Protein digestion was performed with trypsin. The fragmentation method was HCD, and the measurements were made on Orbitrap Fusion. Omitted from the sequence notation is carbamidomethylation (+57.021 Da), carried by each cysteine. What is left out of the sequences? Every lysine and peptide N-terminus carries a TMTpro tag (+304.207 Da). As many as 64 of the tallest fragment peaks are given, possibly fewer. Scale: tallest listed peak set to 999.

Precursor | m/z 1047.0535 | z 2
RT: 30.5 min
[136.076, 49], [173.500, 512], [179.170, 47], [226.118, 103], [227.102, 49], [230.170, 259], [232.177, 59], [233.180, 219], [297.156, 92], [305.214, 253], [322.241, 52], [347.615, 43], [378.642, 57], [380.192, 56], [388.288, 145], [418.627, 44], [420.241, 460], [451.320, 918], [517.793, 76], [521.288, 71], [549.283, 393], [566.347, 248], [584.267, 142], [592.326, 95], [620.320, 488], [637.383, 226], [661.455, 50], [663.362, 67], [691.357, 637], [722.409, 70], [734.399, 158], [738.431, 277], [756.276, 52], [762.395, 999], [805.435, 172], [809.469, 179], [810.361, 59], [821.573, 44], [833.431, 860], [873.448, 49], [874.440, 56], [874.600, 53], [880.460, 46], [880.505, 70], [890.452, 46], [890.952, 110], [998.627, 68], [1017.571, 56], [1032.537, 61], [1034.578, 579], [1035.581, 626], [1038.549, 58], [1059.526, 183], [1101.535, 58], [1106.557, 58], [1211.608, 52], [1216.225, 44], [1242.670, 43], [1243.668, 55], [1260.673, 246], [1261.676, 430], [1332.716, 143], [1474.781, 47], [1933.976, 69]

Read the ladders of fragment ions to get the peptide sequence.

The uncharged mass of the precursor at m/z 1047.0535 (2+) is 2092.092 Da.

In the y series, reading runs from the C-terminus and begins at water plus a proton (19.018):
y1 451.320: +432.302 = K(+304.21)
y2 566.347: +115.027 = D
y3 637.383: +71.036 = A
y4 738.431: +101.048 = T
y5 809.469: +71.038 = A
y6 880.505: +71.036 = A
y8 1034.578: +154.073 = maybe G + P; order not shown
y10 1260.673: +226.095 = maybe E + P; order not shown
From the last y ion to the whole peptide (MH+): 832.43 = residues not identified by this step

The b ladder begins at 1.007 (a proton) and is read from the N-terminus:
b1 420.241: +419.234 = D with the terminal +304.21
b2 549.283: +129.042 = E
b3 620.320: +71.037 = A
b4 691.357: +71.037 = A
b5 762.395: +71.038 = A
b6 833.431: +71.036 = A
b8 1059.526: +226.095 = maybe E + P; order not shown

Putting the steps together: DEAAAA<226.095><154.073>AATADK. This is not a full sequence.

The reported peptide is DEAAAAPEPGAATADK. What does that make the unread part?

226.095 = PE (calculated 226.095)
154.073 = PG (calculated 154.074)
Its calculated mass is 2092.093 Da, and the precursor gives 2092.092.

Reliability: secure
Matched peaks:
* 451.32 = y1 +K
* 566.35 = y2 +D
* 637.38 = y3 +A
* 738.43 = y4 +T
* 809.47 = y5 +A
* 880.51 = y6 +A
* 1034.58 = y8 +PG
* 517.79 = y8++
* 1260.67 = y10 +PE
* 420.24 = b1 +D
* 549.28 = b2 +E
* 620.32 = b3 +A
* 691.36 = b4 +A
* 762.40 = b5 +A
* 833.43 = b6 +A
* 1059.53 = b8 +PE
* 1242.67 = y10-H2O
* 521.29 = a2
* 592.33 = a3
* 663.36 = a4
* 734.40 = a5
* 805.44 = a6
* 1038.55 = precursor-NH3++
* 226.12 = int. PGA
* 227.10 = int. PE
* 297.16 = int. PGAA
* 305.21 = cleaved tag
* 1035.58 = y8 M+1
* 1243.67 = y10-H2O M+1